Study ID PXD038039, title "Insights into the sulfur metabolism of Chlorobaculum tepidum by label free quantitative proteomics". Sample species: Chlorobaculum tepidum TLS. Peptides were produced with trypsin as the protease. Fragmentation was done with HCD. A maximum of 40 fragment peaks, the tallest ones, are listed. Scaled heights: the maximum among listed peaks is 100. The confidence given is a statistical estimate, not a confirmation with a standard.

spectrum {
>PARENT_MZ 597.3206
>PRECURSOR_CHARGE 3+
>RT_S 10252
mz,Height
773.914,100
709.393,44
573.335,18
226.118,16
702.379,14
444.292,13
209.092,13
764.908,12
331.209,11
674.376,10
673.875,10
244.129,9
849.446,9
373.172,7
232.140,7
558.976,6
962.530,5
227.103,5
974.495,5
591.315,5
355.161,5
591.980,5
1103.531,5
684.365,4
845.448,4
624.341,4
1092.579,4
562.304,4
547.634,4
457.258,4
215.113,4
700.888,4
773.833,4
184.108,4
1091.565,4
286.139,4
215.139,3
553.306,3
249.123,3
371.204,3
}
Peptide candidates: {"DKEAVRELFEEIVGR": "99%"}
Modified residues: none
Calculated mass: 1788.9370 Da
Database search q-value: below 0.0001
Organism: Chlorobaculum tepidum
Measured neutral mass: 1788.940 Da
Stretches of unproven order: G14-R15
What each peak is: 773.914 [y13++], 709.393 [y12++], 573.335 [y5], 226.118 [b2-H2O], 702.379 [y6], 444.292 [y4], 764.908 [y13-H2O++], 331.209 [y3], 674.376 [y11++ isotope], 673.875 [y11++], 244.129 [b2], 849.446 [y7], 373.172 [b3], 232.140 [y2], 558.976 [y14+++], 962.530 [y8], 227.103 [b2-NH3], 591.315 [p-H2O+++], 355.161 [b3-H2O], 684.365 [y6-H2O], 624.341 [y10++], 215.113 [y2-NH3], 1091.565 [y9]